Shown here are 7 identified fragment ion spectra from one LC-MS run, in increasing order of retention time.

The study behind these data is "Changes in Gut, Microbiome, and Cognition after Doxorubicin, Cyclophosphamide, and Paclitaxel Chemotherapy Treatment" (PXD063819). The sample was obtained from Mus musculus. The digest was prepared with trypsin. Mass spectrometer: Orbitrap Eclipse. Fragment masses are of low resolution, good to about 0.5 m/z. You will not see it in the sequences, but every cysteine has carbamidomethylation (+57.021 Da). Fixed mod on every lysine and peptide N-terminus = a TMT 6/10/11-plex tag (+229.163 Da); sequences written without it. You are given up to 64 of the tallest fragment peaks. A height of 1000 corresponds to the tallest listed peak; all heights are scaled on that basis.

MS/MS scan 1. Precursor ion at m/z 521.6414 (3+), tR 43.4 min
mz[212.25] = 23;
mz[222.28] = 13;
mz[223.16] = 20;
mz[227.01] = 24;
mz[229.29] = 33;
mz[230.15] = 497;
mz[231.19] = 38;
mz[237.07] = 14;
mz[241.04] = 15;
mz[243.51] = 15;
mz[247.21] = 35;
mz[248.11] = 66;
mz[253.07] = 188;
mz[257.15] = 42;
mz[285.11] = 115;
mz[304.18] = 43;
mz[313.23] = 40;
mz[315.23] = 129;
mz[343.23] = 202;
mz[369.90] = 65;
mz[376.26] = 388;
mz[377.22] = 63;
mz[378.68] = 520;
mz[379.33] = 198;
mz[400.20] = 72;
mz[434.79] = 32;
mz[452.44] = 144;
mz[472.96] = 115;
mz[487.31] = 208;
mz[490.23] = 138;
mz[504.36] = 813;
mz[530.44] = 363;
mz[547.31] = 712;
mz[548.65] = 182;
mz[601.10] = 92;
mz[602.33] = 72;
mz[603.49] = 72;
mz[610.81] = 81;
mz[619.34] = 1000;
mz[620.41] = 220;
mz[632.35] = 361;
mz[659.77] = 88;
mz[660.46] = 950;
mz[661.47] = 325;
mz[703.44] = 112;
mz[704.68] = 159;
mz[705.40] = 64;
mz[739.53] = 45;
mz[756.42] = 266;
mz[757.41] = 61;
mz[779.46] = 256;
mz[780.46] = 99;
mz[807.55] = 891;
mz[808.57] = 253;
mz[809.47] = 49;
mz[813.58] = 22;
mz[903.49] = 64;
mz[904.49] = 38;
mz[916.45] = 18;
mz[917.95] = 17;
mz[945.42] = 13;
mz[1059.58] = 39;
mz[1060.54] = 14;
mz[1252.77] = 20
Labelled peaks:
376.26	y1 +K
504.36	y2 +Q
619.34	y3 +D
756.42	y4 +H
378.68	y4++
903.49	y5 +F
452.44	y5++
610.81	y8++ +FGL
343.23	b1 +I
490.23	b2 +F
547.31	b3 +G
660.46	b4 +L
807.55	b5 +F
472.96	b6++ +H
1059.58	b7 +D
530.44	b7++
487.31	y2-NH3
315.23	a1
779.46	a5
253.07	y4+++ or y2++
377.22	y1 isotope
620.41	y3 isotope
661.47	b4 isotope
757.41	y4 isotope
808.57	b5 isotope
904.49	y5 isotope
1060.54	b7 isotope
First choice: IFGLFHDQK 99%
Modifications: only the fixed ones; Chemical formula: C69[13C]8H117N15[15N]2O17; Theoretical neutral mass: 1561.9022 Da; Mass error: +0.1 ppm

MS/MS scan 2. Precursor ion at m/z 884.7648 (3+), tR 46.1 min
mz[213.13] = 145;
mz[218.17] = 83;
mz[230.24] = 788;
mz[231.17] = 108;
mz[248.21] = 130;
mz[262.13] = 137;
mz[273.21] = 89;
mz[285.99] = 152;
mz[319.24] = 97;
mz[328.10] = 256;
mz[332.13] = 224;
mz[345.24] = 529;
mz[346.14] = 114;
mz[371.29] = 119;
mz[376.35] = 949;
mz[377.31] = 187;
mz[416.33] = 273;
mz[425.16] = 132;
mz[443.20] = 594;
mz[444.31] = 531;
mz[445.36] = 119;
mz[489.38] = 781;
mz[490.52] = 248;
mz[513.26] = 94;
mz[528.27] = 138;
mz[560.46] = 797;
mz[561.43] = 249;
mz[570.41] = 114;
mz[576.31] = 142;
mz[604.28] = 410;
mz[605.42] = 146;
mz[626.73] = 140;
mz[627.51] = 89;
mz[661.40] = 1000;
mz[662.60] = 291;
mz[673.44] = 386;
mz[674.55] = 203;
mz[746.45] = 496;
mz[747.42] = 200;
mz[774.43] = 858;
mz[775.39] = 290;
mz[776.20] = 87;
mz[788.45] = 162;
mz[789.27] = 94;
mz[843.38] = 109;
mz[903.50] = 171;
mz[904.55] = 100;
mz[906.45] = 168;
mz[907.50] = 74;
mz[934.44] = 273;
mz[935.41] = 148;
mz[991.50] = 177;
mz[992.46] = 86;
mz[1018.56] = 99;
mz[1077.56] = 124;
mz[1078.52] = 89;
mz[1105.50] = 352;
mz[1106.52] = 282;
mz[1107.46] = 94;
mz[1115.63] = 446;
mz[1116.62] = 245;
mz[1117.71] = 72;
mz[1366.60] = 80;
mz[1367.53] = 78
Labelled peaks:
376.35	y1 +K
489.38	y2 +L
560.46	y3 +A
673.44	y4 +L
788.45	y5 +D
903.50	y6 +D
1018.56	y7 +D
1115.63	y8 +P
345.24	b1 +D
604.28	b3 +VC
661.40	b4 +G
934.44	b6 +LC
991.50	b7 +G
1105.50	b8 +N
1366.60	b10 +FN
416.33	a2
576.31	a3
746.45	a5
906.45	a6
1077.56	a8
774.43	b5 or y12++
377.31	y1 isotope
490.52	y2 isotope
561.43	y3 isotope
605.42	b3 isotope
674.55	y4 isotope
789.27	y5 isotope
904.55	y6 isotope
935.41	b6 isotope
992.46	b7 isotope
1106.52	b8 isotope
1116.62	y8 isotope
1367.53	b10 isotope
First choice: DVCGLCGNFNGNPDDDLALK 99%
Modifications: only the fixed ones; Chemical formula: C106[13C]8H180N28[15N]2O38S2; Theoretical neutral mass: 2651.2725 Da; Mass error: +0.0 ppm

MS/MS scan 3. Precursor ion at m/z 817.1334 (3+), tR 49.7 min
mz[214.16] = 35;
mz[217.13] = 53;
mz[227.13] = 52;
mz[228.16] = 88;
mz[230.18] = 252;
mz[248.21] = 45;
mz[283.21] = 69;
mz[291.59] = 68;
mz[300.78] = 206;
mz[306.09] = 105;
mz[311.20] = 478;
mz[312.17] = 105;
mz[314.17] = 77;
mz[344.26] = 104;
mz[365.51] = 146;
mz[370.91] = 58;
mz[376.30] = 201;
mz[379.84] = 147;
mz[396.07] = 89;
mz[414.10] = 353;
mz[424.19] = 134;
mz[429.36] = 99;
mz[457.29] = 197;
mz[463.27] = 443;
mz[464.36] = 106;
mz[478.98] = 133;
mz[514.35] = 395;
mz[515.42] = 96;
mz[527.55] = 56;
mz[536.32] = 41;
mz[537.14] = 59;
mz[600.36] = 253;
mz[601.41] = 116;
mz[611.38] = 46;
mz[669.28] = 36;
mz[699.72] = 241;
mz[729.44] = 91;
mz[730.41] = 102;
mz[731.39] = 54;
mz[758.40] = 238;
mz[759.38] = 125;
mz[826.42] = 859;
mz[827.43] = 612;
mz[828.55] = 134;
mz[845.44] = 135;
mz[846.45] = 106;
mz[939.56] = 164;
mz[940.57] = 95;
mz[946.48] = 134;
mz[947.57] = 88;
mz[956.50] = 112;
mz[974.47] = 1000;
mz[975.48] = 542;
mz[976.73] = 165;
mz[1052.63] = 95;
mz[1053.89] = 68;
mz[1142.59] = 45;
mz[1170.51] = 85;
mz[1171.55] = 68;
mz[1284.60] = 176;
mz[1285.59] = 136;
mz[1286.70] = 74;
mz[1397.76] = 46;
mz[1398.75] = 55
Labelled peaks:
376.30	y1 +K
463.27	y2 +S
600.36	y3 +H
300.78	y3++
729.44	y4 +E
826.42	y5 +P
939.56	y6 +I
1052.63	y7 +I
1053.89	y17++
344.26	b2 +GG
457.29	b3 +I
514.35	b4 +G
611.38	b5 +P
758.40	b6 +F
379.84	b6++
845.44	b7 +S
974.47	b8 +E
536.32	b9++ +P
1170.51	b10 +V
1284.60	b11 +N
1397.76	b12 +I
699.72	b12++
956.50	b8-H2O
429.36	a3
730.41	a6
946.48	a8
464.36	y2 isotope
515.42	b4 isotope
601.41	y3 isotope
759.38	b6 isotope
940.57	y6 isotope
975.48	b8 isotope
1171.55	b10 isotope
1285.59	b11 isotope
First choice: GGIGPFSEPVNIIIPEHSK 99%
Modifications: only the fixed ones; Chemical formula: C107[13C]8H183N25[15N]2O31; Theoretical neutral mass: 2448.3782 Da; Mass error: +0.1 ppm

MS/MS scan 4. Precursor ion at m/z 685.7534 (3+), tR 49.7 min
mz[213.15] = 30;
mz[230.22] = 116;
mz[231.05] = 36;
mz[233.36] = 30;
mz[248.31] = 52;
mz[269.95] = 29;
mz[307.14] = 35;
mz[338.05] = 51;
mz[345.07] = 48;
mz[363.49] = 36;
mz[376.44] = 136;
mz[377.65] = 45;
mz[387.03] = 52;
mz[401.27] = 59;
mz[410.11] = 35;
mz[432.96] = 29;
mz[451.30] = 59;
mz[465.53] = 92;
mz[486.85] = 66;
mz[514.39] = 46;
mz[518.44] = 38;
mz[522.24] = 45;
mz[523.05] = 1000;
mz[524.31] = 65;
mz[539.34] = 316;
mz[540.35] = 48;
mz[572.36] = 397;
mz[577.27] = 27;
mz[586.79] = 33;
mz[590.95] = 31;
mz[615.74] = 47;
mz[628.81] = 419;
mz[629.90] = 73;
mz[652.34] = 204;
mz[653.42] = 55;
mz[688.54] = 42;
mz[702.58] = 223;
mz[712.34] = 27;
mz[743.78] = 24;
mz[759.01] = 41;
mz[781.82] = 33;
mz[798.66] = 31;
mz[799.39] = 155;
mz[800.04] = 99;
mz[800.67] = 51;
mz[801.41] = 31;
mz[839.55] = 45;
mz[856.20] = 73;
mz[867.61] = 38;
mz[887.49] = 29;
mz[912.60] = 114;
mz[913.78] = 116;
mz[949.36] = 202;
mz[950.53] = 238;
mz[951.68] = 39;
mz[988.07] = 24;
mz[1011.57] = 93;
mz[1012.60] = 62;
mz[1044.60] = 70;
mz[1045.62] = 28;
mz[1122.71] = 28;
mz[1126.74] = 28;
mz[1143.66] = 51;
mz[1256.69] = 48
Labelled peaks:
376.44	y1 +K
539.34	y2 +Y
652.34	y3 +L
799.39	y4 +F
912.60	y5 +L
1011.57	y6 +V
856.20	y10++
345.07	b1 +D
801.41	b3 +KV
465.53	b4++ +Q
1044.60	b5 +D
523.05	b5++
1143.66	b6 +V
572.36	b6++
1256.69	b7 +L
628.81	b7++
759.01	b9++ +FL
702.58	b8++ or b2
540.35	y2 isotope
653.42	y3 isotope
1012.60	y6 isotope
1045.62	b5 isotope
First choice: DKVQDVLFLYK 99%
Modifications: only the fixed ones; Chemical formula: C89[13C]12H162N17[15N]3O24; Theoretical neutral mass: 2054.2384 Da; Mass error: -0.0 ppm

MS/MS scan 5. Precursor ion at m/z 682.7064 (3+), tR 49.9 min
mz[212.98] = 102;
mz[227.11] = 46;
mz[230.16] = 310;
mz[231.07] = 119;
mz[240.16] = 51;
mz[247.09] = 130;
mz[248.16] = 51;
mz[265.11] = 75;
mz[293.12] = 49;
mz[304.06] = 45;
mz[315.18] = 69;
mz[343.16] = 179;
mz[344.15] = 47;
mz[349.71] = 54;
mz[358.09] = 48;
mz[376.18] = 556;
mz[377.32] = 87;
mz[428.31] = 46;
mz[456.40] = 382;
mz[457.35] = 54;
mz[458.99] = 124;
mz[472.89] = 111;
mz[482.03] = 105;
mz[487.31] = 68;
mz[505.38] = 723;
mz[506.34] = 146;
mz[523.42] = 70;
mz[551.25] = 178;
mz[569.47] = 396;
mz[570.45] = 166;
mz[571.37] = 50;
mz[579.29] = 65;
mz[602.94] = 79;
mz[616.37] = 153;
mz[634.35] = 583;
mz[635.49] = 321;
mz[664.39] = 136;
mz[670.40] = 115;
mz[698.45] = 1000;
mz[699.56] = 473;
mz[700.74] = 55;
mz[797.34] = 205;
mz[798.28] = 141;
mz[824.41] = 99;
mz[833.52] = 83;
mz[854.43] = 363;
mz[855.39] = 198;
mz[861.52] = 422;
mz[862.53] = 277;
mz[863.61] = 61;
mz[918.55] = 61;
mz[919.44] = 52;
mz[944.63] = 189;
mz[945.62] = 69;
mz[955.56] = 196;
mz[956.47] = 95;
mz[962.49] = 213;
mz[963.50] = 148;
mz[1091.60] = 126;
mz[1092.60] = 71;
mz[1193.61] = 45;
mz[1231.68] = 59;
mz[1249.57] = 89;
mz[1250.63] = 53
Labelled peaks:
376.18	y1 +K
505.38	y2 +E
634.35	y3 +E
797.34	y4 +Y
854.43	y5 +G
955.56	y6 +T
343.16	b1 +L
456.40	b2 +L
569.47	b3 +L
698.45	b4 +E
861.52	b5 +Y
962.49	b6 +T
482.03	b6++
1091.60	b7 +E
1249.57	b9 +TG
487.31	y2-H2O
944.63	b6-H2O
472.89	b6-H2O++
1231.68	b9-H2O
315.18	a1
428.31	a2
670.40	a4
833.52	a5
616.37	y3-H2O or b9-H2O++
377.32	y1 isotope
457.35	b2 isotope
506.34	y2 isotope
570.45	b3 isotope
635.49	y3 isotope
699.56	b4 isotope
855.39	y5 isotope
862.53	b5 isotope
945.62	b6-H2O isotope
956.47	y6 isotope
963.50	b6 isotope
1092.60	b7 isotope
1250.63	b9 isotope
First choice: LLLEYTETGYEEK 99%
Modifications: only the fixed ones; Chemical formula: C88[13C]8H150N16[15N]2O30; Theoretical neutral mass: 2045.0974 Da; Mass error: -0.0 ppm

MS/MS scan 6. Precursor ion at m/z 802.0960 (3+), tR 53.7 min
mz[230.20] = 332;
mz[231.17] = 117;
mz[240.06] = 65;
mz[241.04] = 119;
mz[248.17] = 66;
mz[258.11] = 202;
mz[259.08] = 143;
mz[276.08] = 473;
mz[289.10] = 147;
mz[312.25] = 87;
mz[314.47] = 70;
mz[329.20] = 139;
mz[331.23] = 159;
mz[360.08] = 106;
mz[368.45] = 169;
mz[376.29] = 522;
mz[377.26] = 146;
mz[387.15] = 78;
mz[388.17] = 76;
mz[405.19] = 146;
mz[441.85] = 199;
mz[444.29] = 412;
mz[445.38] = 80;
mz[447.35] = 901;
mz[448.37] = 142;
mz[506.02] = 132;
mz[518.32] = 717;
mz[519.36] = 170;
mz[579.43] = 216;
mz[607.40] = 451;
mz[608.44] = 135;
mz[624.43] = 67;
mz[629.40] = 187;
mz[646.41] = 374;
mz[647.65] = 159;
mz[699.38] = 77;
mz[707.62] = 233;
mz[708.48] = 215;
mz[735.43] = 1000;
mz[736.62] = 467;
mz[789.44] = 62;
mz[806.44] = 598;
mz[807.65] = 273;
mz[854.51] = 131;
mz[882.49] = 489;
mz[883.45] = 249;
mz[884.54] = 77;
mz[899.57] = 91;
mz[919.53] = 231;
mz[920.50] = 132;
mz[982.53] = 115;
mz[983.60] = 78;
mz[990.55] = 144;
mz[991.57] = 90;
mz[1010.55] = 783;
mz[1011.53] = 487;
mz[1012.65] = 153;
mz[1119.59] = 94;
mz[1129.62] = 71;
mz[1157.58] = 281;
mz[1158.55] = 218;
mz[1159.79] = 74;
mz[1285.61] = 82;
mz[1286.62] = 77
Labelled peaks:
376.29	y1 +K
447.35	y2 +A
518.32	y3 +A
646.41	y4 +Q
806.44	y5 +C
919.53	y6 +L
990.55	y7 +A
1119.59	y8 +E
624.43	y9++ +Q
899.57	y13++
331.23	b1 +T
444.29	b2 +I
607.40	b3 +Y
735.43	b4 +Q
882.49	b5 +F
1010.55	b6 +Q
1157.58	b7 +F
1285.61	b8 +Q
629.40	y4-NH3
789.44	y5-NH3
854.51	a5
982.53	a6
1129.62	a7
579.43	a3 or b7++
377.26	y1 isotope
445.38	b2 isotope
448.37	y2 isotope
519.36	y3 isotope
608.44	b3 isotope
736.62	b4 isotope
883.45	b5 isotope
920.50	y6 isotope
991.57	y7 isotope
1011.53	b6 isotope
1158.55	b7 isotope
1286.62	b8 isotope
First choice: TIYQFQFQEALCQAAK 99%
Modifications: only the fixed ones; Chemical formula: C104[13C]8H172N24[15N]2O30S; Theoretical neutral mass: 2403.2662 Da; Mass error: -0.0 ppm

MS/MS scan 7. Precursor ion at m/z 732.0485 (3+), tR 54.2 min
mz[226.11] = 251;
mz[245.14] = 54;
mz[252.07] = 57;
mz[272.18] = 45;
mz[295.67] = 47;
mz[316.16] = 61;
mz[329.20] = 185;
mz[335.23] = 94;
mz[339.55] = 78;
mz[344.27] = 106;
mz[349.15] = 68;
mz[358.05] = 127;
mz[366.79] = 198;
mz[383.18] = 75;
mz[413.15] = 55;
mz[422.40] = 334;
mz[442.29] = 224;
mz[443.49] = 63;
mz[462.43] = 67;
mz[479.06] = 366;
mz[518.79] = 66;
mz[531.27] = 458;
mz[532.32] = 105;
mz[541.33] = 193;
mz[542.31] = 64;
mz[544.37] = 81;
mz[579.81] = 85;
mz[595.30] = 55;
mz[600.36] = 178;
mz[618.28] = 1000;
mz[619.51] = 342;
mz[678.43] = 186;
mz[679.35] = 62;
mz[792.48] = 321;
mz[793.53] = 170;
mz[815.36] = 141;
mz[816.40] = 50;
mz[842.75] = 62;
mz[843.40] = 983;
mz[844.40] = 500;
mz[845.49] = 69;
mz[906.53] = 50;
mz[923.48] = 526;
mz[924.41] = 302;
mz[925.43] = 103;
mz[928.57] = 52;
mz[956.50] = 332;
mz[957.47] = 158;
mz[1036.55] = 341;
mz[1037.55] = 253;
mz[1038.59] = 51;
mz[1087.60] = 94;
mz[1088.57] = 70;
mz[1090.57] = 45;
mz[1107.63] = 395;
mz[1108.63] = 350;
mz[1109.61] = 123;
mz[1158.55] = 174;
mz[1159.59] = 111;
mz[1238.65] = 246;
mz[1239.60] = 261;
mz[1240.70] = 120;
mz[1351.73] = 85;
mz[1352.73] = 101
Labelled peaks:
272.18	y2 +PR
329.20	y3 +G
442.29	y4 +L
541.33	y5 +V
678.43	y6 +H
792.48	y7 +N
923.48	y8 +M
462.43	y8++
1036.55	y9 +I
518.79	y9++
1107.63	y10 +A
1238.65	y11 +M
1351.73	y12 +L
531.27	b3 +EGD
618.28	b4 +S
843.40	b6 +PQ
422.40	b6++
956.50	b7 +L
1087.60	b8 +M
544.37	b8++
1158.55	b9 +A
579.81	b9++
906.53	y8-NH3
1090.57	y10-NH3
600.36	b4-H2O
815.36	a6
928.57	a7
443.49	y4 isotope
532.32	b3 isotope
542.31	y5 isotope
679.35	y6 isotope
793.53	y7 isotope
844.40	b6 isotope
924.41	y8 isotope
957.47	b7 isotope
1037.55	y9 isotope
1088.57	b8 isotope
1108.63	y10 isotope
1159.59	b9 isotope
First choice: EGDSPQLMAIMNHVLGPR 99%
Modifications: only the fixed ones; Chemical formula: C91[13C]4H157N26[15N]O28S2; Theoretical neutral mass: 2193.1237 Da; Mass error: -0.0 ppm